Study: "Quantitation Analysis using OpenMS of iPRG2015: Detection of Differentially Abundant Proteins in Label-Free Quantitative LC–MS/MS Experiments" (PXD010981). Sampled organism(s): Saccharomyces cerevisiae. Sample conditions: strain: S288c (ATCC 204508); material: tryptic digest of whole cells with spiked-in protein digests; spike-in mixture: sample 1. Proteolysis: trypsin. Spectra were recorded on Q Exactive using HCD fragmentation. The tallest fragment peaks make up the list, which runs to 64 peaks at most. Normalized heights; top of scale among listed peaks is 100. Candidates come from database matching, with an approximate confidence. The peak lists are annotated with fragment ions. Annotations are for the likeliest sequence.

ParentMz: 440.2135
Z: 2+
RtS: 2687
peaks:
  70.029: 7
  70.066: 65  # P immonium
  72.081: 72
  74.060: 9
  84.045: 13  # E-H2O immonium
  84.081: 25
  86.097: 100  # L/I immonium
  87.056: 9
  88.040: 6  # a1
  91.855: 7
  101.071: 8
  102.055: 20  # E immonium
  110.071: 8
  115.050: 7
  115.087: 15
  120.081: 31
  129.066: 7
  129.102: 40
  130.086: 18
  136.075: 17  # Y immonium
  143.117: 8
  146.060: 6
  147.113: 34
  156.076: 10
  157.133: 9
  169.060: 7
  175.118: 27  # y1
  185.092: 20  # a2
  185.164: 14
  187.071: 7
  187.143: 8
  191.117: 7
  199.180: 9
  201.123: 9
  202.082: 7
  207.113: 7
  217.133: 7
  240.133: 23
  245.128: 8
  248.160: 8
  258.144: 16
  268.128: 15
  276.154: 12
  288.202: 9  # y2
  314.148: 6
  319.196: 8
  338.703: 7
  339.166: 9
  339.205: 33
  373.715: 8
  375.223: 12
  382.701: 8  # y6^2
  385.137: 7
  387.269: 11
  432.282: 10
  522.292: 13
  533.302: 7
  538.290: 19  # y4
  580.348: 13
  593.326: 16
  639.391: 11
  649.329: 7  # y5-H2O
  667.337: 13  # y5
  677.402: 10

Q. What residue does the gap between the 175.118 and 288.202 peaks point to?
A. The peaks are 113.084 apart, matching leucine or isoleucine (L/I) with residue mass 113.084.

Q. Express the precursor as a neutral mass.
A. Taking the proton mass 1.00728 off the m/z and then multiplying by 2 gives 878.412 Da.

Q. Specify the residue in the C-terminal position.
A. R = arginine.

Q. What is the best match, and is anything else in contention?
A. DPESYLR
Confidence: very strong, 99%
Also possible: none close

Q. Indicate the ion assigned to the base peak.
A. mz=86.097; ion=L/I immonium; description=the immonium ion of leucine or isoleucine

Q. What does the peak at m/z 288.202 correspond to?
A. The annotation at m/z 288.202 is y2, which stands for the last 2 residues (LR), charge 1+.